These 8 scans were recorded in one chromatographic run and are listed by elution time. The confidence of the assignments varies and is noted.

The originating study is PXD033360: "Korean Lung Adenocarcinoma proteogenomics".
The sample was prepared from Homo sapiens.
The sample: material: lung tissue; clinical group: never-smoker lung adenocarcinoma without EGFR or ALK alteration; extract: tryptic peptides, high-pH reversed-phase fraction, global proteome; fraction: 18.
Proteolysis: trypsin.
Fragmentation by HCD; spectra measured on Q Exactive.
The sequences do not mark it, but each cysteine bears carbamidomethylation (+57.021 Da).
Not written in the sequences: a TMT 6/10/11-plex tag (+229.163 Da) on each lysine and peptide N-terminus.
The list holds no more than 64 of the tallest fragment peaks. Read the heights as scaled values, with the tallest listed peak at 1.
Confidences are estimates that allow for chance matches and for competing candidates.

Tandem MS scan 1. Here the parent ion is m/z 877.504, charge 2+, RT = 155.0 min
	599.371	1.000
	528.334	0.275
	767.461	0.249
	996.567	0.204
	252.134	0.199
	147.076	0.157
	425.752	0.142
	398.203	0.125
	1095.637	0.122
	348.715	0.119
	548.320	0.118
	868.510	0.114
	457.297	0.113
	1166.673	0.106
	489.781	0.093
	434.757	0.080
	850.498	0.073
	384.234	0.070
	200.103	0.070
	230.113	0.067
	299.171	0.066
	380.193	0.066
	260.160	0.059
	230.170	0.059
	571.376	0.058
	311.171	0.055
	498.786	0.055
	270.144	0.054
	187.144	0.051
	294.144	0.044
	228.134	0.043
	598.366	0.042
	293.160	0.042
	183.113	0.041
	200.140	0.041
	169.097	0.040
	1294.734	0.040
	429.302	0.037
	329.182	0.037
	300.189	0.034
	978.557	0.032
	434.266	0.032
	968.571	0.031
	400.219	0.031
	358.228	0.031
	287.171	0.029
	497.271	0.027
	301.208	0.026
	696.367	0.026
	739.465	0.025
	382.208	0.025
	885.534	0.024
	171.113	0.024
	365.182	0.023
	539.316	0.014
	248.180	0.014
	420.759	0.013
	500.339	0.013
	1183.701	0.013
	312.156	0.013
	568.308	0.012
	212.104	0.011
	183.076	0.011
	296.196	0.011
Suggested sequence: AGVAAPATQVAQVTLQ
Posterior probability: 0.99
Peak assignments: y1 = 147.076 | internal AP = 169.097 | internal VA = 171.113 | internal AQ = 200.103 | internal QV-CO = 200.140 | internal TQ-H2O = 212.104 | internal QV = 228.134 | internal TQ = 230.113 | whole tag = 230.170 | internal PAT-H2O = 252.134 | y2 = 260.160 | internal PAT = 270.144 | internal QVA = 299.171 | b1 = 301.208 | internal AAPA = 311.171 | internal TQV = 329.182 | b2 = 358.228 | internal PATQ = 398.203 | internal ATQV = 400.219 | a3 = 429.302 | b3 = 457.297 | internal PATQV = 497.271 | a4 = 500.339 | b4 = 528.334 | internal PATQVA = 568.308 | a5 = 571.376 | b5 = 599.371 | a7 = 739.465 | b7 = 767.461 | b8-H2O = 850.498 | b8 = 868.510 | a9 = 968.571 | b9-H2O = 978.557 | b9 = 996.567 | b10 = 1095.637 | b11 = 1166.673 | b12 = 1294.734

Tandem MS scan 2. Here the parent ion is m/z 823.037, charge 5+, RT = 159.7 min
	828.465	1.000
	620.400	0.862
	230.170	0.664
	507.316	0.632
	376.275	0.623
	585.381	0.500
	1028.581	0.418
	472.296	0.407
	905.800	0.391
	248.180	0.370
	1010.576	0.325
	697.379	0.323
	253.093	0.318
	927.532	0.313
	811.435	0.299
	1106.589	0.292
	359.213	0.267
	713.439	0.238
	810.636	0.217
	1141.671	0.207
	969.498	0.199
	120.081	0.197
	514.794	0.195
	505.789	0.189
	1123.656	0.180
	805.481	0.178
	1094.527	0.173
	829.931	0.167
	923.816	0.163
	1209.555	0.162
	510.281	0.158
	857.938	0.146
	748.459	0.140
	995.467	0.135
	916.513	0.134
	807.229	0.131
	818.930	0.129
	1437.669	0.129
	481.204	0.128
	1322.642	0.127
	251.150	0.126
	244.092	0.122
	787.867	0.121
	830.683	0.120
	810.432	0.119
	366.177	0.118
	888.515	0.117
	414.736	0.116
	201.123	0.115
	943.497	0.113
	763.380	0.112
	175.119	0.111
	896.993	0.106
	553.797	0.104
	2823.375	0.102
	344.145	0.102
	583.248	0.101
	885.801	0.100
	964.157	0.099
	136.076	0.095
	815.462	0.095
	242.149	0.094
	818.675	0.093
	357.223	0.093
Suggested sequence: EIIQDVTLHDLDVANARPQGGQDILSM[Oxidation]MGQLMK
Posterior probability: 0.65
Next best: EIIQDVTLHDLDVANARPQGGQDILSMM[Oxidation]GQLMK (0.30)
Localization is not certain.
Peak assignments, taking the likeliest candidate: internal VT = 201.123 | whole tag = 230.170 | internal IQ = 242.149 | internal QD = 244.092 | internal LH = 251.150 | internal HD = 253.093 | internal DLD = 344.145 | b1 = 359.213 | internal LHD = 366.177 | y1 = 376.275 | b2 = 472.296 | internal HDLD = 481.204 | y2 = 507.316 | internal PQGGQD = 583.248 | b3 = 585.381 | y3 = 620.400 | b10(2+) = 697.379 | b4 = 713.439 | y4 = 748.459 | y5 = 805.481 | b12(2+) = 811.435 | b5 = 828.465 | b23(3+) = 905.800 | b6 = 927.532 | b24(3+) = 943.497 | b7-H2O = 1010.576 | b7 = 1028.581 | b18-H2O(2+) = 1106.589 | b8-H2O = 1123.656 | b8 = 1141.671

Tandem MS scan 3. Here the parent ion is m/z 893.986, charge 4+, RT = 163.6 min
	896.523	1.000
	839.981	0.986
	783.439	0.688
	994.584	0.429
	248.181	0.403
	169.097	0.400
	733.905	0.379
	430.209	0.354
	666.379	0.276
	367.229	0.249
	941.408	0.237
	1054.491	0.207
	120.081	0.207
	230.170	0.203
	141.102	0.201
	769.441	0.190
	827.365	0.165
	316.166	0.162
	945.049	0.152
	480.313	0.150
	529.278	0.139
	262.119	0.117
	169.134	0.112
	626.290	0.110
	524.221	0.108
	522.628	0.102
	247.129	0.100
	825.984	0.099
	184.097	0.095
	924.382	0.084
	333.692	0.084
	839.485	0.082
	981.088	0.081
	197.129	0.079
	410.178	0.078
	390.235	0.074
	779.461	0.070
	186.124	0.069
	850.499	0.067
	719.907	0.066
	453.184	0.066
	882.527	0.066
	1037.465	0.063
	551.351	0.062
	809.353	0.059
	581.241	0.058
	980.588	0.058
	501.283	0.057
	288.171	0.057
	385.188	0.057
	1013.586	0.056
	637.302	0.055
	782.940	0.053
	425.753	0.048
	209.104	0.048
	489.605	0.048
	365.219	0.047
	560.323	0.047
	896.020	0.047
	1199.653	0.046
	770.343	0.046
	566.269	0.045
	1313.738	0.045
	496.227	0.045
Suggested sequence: no reliable match

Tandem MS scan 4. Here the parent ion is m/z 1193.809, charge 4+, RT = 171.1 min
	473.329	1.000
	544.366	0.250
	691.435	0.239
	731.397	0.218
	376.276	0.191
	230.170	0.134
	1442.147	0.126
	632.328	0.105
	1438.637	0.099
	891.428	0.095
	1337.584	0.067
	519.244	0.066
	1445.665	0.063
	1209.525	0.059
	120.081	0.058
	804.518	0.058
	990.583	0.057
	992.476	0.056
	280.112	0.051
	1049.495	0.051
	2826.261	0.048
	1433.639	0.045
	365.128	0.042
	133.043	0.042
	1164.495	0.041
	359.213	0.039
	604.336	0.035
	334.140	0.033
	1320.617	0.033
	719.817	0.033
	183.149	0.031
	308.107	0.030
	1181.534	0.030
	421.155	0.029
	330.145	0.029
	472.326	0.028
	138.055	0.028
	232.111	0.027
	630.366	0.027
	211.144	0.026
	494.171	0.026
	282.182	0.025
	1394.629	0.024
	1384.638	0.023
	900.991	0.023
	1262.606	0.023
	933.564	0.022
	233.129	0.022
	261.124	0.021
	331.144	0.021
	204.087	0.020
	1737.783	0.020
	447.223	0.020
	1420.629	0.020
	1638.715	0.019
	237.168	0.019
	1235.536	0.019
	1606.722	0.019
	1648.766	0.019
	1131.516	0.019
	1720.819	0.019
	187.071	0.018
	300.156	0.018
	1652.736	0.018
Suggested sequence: ECLVCTGCQTPLAGQQFTSRDEDPYCVACFGELFAPK picked at isotope +2
Posterior probability: 0.99
Peak assignments: imm. F = 120.081 | imm. C(cam) = 133.043 | internal PL-CO = 183.149 | internal GE = 187.071 | internal PL = 211.144 | whole tag = 230.170 | internal PY-CO = 233.129 | y2(2+) = 237.168 | internal PY = 261.124 | internal CF-CO = 280.112 | internal PLA = 282.182 | internal GEL = 300.156 | internal CF = 308.107 | internal CVA = 331.144 | internal FGE = 334.140 | b1 = 359.213 | internal CFG = 365.128 | y1 = 376.276 | internal PYC = 421.155 | internal FGEL = 447.223 | y2 = 473.329 | internal CFGE = 494.171 | b2 = 519.244 | y3 = 544.366 | a3 = 604.336 | b3 = 632.328 | y4 = 691.435 | b4 = 731.397 | y5 = 804.518 | b5 = 891.428 | y6 = 933.564 | y7 = 990.583 | b6 = 992.476 | b7 = 1049.495 | a8 = 1181.534 | b8 = 1209.525 | b20(2+) = 1262.606 | b9 = 1337.584 | b22(2+) = 1384.638 | b10-H2O = 1420.629 | b23-NH3(2+) = 1433.639 | b10 = 1438.637 | b23(2+) = 1442.147 | b12 = 1648.766

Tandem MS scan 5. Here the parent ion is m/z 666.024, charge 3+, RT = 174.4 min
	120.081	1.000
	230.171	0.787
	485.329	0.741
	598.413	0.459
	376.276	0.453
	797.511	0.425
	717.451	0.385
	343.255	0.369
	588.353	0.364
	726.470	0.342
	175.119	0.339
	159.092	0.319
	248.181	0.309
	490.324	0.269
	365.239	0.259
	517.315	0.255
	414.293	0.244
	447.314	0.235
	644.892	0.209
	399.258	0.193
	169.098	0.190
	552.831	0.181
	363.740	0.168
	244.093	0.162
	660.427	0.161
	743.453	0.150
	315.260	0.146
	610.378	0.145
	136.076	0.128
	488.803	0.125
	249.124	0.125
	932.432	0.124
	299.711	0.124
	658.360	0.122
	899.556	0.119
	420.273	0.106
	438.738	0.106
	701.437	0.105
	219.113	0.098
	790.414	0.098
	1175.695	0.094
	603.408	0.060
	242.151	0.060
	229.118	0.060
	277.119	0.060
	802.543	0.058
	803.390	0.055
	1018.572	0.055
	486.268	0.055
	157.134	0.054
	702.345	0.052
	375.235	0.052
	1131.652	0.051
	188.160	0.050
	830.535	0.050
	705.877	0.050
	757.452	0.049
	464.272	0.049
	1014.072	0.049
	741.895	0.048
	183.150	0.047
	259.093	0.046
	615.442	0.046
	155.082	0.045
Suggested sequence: LFIGGLSFETTDE[Dehydrated]SLR
Posterior probability: 0.50
Next best: LFIGGLSFETTD[Dehydrated]ESLR (0.30)
Localization is not certain.
Peak assignments, taking the likeliest candidate: imm. F = 120.081 | y1 = 175.119 | whole tag = 230.171 | a1 = 315.260 | b1 = 343.255 | y3 = 375.235 | y4 = 486.268 | b2 = 490.324 | b3 = 603.408 | b4 = 660.427 | y6 = 702.345 | b5 = 717.451 | a6 = 802.543 | y7 = 803.390 | b6 = 830.535 | b7-H2O = 899.556 | y8 = 932.432

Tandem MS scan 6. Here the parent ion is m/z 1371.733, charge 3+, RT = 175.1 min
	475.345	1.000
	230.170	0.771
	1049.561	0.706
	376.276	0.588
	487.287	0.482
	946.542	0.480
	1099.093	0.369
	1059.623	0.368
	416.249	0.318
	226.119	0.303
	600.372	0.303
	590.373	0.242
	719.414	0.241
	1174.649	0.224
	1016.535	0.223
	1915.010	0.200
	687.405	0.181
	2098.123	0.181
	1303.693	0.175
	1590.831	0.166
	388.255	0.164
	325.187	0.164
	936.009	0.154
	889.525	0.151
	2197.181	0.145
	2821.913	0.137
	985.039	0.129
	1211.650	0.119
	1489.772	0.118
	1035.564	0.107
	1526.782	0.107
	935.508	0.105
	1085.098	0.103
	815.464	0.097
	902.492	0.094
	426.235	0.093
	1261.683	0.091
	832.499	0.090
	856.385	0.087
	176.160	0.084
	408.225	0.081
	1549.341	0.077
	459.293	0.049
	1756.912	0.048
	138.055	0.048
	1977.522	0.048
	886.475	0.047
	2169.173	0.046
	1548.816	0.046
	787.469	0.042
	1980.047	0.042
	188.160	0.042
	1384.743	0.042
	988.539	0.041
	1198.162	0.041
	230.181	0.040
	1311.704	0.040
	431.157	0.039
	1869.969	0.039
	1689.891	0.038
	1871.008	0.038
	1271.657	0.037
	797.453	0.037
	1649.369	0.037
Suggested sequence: WALSQSNPSALRETVVEVPQVTWEDIGGLEDVK picked at isotope +2
Posterior probability: 0.99
Peak assignments: internal PQ = 226.119 | whole tag = 230.170 | internal VPQ = 325.187 | y1 = 376.276 | a1 = 388.255 | b1 = 416.249 | internal PQVT = 426.235 | internal WED = 431.157 | a2 = 459.293 | y2 = 475.345 | b2 = 487.287 | y3 = 590.373 | b3 = 600.372 | b4 = 687.405 | y4 = 719.414 | a5 = 787.469 | b5-H2O = 797.453 | b5 = 815.464 | y5 = 832.499 | y6 = 889.525 | b6 = 902.492 | b15(2+) = 935.508 | b15(2+)+i = 936.009 | y7 = 946.542 | b16(2+) = 985.039 | a7 = 988.539 | b7 = 1016.535 | b17(2+) = 1049.561 | y8 = 1059.623 | b18(2+) = 1099.093 | y9 = 1174.649 | b20(2+) = 1211.650 | b10 = 1271.657 | y10 = 1303.693 | b22(2+) = 1311.704 | b11 = 1384.743 | y11 = 1489.772 | b25(2+) = 1526.782 | y12 = 1590.831 | y13 = 1689.891 | y15 = 1915.010 | b17 = 2098.123 | b18 = 2197.181

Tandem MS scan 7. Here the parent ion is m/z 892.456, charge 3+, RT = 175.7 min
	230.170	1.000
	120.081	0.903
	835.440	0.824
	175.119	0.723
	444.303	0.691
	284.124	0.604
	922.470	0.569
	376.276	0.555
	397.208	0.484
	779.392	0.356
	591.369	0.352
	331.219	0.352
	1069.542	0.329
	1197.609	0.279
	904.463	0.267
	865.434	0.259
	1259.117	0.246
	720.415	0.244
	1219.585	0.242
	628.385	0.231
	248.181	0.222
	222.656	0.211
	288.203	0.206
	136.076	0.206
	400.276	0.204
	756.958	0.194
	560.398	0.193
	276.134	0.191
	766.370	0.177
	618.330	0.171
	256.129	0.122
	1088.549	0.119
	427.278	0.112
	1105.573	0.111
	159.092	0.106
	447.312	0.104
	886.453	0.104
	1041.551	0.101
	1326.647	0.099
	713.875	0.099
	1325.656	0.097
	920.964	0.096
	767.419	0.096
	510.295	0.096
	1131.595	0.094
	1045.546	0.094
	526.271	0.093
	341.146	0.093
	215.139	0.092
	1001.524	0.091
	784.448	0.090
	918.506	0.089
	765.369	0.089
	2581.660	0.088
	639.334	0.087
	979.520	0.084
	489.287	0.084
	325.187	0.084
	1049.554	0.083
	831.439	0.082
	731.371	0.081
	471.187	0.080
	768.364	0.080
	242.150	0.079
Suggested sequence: TLFEDSFQQIMSFSPQDLRR picked at isotope +1
Posterior probability: 0.95
Peak assignments: imm. F = 120.081 | y1 = 175.119 | y3(2+) = 222.656 | whole tag = 230.170 | internal QI = 242.150 | internal FQ = 276.134 | b1 = 331.219 | internal PQD = 341.146 | y3-NH3 = 427.278 | b2 = 444.303 | b3 = 591.369 | b4 = 720.415 | y6-NH3 = 767.419 | y6 = 784.448 | b5 = 835.440 | p-NH3(3+) = 886.453 | b6-H2O = 904.463 | b6 = 922.470 | y8-NH3 = 1001.524 | a7 = 1041.551 | b7 = 1069.542 | y9-NH3 = 1088.549 | y9 = 1105.573 | b8 = 1197.609 | y10-NH3 = 1219.585 | b9 = 1325.656

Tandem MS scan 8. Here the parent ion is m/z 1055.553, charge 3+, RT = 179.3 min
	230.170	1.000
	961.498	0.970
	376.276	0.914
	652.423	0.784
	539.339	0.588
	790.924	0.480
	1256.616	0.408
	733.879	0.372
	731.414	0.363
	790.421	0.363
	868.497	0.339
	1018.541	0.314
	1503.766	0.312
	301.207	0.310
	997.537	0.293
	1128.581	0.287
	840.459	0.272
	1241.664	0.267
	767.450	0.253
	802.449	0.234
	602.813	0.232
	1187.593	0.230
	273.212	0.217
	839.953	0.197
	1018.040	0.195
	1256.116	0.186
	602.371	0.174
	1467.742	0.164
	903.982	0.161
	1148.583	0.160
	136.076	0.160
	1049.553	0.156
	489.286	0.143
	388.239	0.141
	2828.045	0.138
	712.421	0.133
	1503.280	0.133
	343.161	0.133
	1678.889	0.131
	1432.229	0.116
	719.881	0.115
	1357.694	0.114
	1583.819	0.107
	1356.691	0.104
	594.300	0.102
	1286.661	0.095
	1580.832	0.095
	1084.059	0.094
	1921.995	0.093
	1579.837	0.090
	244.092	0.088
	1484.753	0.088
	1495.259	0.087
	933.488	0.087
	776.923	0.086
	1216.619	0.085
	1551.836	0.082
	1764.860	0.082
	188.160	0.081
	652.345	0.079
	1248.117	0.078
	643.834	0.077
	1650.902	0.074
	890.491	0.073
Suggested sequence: ASTLEAMRDVYIVQDLMETDLYK picked at isotope +2
Posterior probability: 0.99
Peak assignments: imm. Y = 136.076 | whole tag = 230.170 | internal QD = 244.092 | a1 = 273.212 | b1 = 301.207 | internal VQD = 343.161 | y1 = 376.276 | b2 = 388.239 | b3 = 489.286 | y2 = 539.339 | b9-NH3(2+) = 594.300 | b4 = 602.371 | b9(2+) = 602.813 | b10-NH3(2+) = 643.834 | b10(2+) = 652.345 | y3 = 652.423 | b5 = 731.414 | b11(2+) = 733.879 | y4 = 767.450 | b12(2+) = 790.421 | b12(2+)+i = 790.924 | b6 = 802.449 | b13(2+) = 839.953 | b13(2+)+i = 840.459 | y5 = 868.497 | b14(2+) = 903.982 | b7 = 933.488 | b15(2+) = 961.498 | y6 = 997.537 | b16(2+) = 1018.040 | b16(2+)+i = 1018.541 | y7 = 1128.581 | b9-NH3 = 1187.593 | y18(2+) = 1216.619 | y8 = 1241.664 | b20(2+) = 1256.116 | b20(2+)+i = 1256.616 | b10-NH3 = 1286.661 | y9 = 1356.691 | y9+i = 1357.694 | y10 = 1484.753 | a12 = 1551.836 | b12 = 1579.837 | b12+i = 1580.832 | y11 = 1583.819 | a13 = 1650.902 | b13 = 1678.889 | b15 = 1921.995